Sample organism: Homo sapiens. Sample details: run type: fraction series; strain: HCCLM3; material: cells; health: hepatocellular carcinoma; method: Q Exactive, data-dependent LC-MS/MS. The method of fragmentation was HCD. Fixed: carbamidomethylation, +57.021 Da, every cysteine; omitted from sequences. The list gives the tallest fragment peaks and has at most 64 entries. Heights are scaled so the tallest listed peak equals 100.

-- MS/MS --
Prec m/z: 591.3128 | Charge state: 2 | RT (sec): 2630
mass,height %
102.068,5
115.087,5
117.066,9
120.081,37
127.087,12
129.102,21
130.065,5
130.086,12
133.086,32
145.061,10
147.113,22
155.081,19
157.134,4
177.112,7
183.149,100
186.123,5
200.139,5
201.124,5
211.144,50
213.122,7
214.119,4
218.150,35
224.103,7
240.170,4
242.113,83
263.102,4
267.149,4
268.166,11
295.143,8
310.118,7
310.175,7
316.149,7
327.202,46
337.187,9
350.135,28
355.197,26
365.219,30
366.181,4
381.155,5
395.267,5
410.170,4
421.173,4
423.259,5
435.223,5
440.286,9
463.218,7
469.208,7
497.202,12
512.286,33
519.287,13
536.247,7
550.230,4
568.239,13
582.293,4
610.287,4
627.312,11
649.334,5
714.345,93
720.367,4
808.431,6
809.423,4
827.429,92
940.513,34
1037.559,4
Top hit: SGPLISDFFAK
Probability: 99%
Modifications: none
Calculated mass: 1180.6128 Da
Mass error: -1.5 ppm
Bond coverage: 9 of 10
Protein: Cyclin-dependent kinase inhibitor 1C (CDKN1C, P49918)
Precursor neutral mass: 1180.611 Da
Stretches of unproven order: S1-G2
Ions assigned: y1 +K at 147.113, y2 +A at 218.150, y3 +F at 365.219, y4 +F at 512.286, y5 +D at 627.312, y6 +S at 714.345, y7 +I at 827.429, y8 +L at 940.513, y9 +P at 1037.559, y9^2+ at 519.287, b2 +SG at 145.061, b3 +P at 242.113, b4 +L at 355.197, y1-H2O at 129.102, y1-NH3 at 130.086, y2-H2O at 200.139, y2-NH3 at 201.124, y5-NH3 at 610.287, y7-H2O at 809.423, b3-H2O at 224.103, b4-H2O at 337.187, a2 at 117.066, a3 at 214.119, a4 at 327.202, int GP-CO at 127.087, int GP at 155.081, int PL-CO at 183.149, int PL at 211.144, int DF at 263.102, int FF-CO at 267.149, int GPL at 268.166, int FF at 295.143, int ISD at 316.149, int SDF at 350.135, int FFA at 366.181, int DFF at 410.170, int ISDF at 463.218, int SDFF at 497.202, immonium F at 120.081